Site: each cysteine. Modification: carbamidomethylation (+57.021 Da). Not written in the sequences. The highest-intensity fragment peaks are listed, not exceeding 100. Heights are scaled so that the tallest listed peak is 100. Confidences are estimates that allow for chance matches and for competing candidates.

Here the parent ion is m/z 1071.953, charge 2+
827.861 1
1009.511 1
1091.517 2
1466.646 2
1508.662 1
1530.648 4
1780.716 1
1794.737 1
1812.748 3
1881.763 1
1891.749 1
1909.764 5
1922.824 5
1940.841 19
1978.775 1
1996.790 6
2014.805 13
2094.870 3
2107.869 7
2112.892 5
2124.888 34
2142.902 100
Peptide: no reliable match

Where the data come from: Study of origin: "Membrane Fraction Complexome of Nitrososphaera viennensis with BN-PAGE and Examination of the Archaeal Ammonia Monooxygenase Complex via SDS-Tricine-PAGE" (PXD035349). Origin (species): Nitrososphaera viennensis EN76. Membrane fractions were isolated by ultracentrifugation, solubilised with DDM and separated by 3-12% BN-PAGE or 15% SDS-Tricine-PAGE. Gel bands were reduced, alkylated and digested with trypsin, chymotrypsin or GluC, then desalted on C18 StageTips. Analysis by nanoLC-MS/MS on a Q Exactive HF-X with HCD. Sample conditions: strain: EN76; material: membrane fraction; medium: freshwater medium with ammonium chloride and pyruvate; setting: continuous bioreactor culture; extract: n-dodecyl-beta-D-maltoside solubilised membrane proteins, gel bands. enzyme=trypsin. The software merged each recognised isotope cluster into one peak at charge 1.